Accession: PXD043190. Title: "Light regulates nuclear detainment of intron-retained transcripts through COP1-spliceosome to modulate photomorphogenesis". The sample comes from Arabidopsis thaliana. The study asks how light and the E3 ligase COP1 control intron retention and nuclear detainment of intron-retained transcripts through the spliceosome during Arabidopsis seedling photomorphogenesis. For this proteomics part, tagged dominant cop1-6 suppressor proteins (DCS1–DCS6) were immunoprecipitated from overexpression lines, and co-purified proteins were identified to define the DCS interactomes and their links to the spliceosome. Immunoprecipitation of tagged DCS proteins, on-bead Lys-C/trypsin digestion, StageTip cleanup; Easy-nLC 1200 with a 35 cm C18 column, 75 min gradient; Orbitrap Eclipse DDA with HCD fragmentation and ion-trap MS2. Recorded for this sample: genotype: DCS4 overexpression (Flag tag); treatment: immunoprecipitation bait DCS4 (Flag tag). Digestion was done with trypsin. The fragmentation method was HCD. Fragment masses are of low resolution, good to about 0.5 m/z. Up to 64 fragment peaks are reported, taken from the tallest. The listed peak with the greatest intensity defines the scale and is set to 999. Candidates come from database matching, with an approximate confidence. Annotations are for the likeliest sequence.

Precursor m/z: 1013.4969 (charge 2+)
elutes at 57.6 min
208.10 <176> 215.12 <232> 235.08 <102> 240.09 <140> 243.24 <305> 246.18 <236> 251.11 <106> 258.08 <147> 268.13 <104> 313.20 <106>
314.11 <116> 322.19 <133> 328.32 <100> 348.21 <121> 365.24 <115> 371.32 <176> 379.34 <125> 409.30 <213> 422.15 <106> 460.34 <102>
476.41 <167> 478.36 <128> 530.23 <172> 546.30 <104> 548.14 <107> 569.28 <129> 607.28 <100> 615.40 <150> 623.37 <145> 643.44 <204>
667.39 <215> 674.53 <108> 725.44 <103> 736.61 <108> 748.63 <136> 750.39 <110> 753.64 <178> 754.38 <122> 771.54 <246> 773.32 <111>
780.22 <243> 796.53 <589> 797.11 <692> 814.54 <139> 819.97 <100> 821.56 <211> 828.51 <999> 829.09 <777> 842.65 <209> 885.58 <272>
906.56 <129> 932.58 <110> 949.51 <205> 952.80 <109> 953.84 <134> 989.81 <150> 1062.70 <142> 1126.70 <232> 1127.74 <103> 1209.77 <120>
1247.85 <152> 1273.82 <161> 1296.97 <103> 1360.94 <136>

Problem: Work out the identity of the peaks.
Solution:
y2 +VK	246.18
y3 +Y	409.30
y5 +EE	667.39
y6 +M[+15.9949]	814.54
y7 +A	885.58
y9 +LQ	1126.70
y10 +F	1273.82
y11 +S	1360.94
y13 2+ +PT	780.22
y14 2+ +P	828.51
b2 +IE	243.24
b3 +Q	371.32
b7	753.64
y6-H2O	796.53
b7-NH3	736.61
a2	215.12
a7	725.44
y9 isotope	1127.74

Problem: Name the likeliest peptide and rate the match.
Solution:
- IEQPPTSFLQAM[+15.9949]EEYVK | secure, 99%

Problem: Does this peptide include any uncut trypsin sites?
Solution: No.

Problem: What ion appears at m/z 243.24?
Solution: The annotation at m/z 243.24 is b2, which stands for the first 2 residues (IE), charge 1+.

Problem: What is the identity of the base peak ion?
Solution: At m/z 828.51: y14 2+, corresponding to the last 14 residues (PPTSFLQAMEEYVK), charge 2+.

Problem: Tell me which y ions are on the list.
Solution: y2, y3, y5, y6, y7, y9, y10, y11, y13 and y14.